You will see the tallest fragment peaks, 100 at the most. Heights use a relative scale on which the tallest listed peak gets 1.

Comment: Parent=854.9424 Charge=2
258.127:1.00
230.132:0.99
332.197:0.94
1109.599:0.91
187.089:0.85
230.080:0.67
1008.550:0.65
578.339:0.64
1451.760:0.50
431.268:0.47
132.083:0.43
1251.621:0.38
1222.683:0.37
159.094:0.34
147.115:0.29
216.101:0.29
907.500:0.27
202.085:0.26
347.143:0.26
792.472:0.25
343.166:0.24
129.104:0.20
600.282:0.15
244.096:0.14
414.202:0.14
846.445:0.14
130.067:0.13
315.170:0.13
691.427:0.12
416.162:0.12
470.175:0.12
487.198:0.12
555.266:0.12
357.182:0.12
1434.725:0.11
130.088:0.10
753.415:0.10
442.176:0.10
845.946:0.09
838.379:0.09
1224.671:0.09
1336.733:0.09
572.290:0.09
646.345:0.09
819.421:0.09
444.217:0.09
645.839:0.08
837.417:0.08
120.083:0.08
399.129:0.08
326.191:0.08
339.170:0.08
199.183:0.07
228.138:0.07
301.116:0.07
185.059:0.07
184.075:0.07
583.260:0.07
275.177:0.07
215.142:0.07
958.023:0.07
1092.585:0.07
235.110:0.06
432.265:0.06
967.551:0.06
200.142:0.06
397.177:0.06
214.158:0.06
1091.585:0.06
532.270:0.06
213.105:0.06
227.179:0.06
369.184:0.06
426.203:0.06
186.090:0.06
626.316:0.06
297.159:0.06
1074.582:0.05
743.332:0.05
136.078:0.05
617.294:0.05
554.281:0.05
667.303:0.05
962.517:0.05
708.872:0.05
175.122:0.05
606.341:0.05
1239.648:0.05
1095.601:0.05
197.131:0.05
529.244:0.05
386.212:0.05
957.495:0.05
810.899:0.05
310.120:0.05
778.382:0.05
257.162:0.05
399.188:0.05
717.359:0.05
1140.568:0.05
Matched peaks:
* 147.115 = y1
* 275.177 = y2
* 332.197 = y3
* 431.268 = y4
* 578.339 = y5
* 691.427 = y6
* 792.472 = y7
* 907.500 = y8
* 1008.550 = y9
* 1109.599 = y10
* 1222.683 = y11
* 1336.733 = y12
* 1451.760 = y13
* 819.421 = y14²⁺
* 258.127 = b2
* 487.198 = b4
* 600.282 = b5
* 129.104 = y1-H2O
* 130.088 = y1-NH3
* 257.162 = y2-H2O
* 315.170 = y3-NH3
* 1091.585 = y10-H2O
* 1092.585 = y10-NH3
* 1434.725 = y13-NH3
* 810.899 = y14-NH3²⁺
* 470.175 = b4-NH3
* 583.260 = b5-NH3
* 230.132 = a2
* 572.290 = a5
* 845.946 = prec-H2O²⁺
* 186.090 = int(GQ)
* 197.131 = int(LT-H2O)
* 200.142 = int(NL-CO)
* 202.085 = int(N(deam)N-CO)
* 215.142 = int(LT)
* 228.138 = int(NL)
* 230.080 = int(N(deam)N)
* 343.166 = int(N(deam)NL)
* 416.162 = int(WN(deam)N)
* 444.217 = int(N(deam)NLT)
* 529.244 = int(WN(deam)NL)
* 120.083 = Imm-F
* 159.094 = Imm-W
* 846.445 = prec-H2O²⁺ isotope
Proposed sequence: AWN(deam)NLTTDTIFVGQK
Probability: 95%
Elemental formula: C77H117N19O25
Theoretical neutral mass: 1707.8468 Da

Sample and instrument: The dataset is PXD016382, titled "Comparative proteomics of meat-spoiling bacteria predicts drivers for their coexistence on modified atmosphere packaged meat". Sample conditions: material: bacterial cells; medium: meat simulation medium; time: exponential growth phase. The enzyme used for digestion was trypsin. Instrument: Q Exactive HF-X; fragmentation: HCD.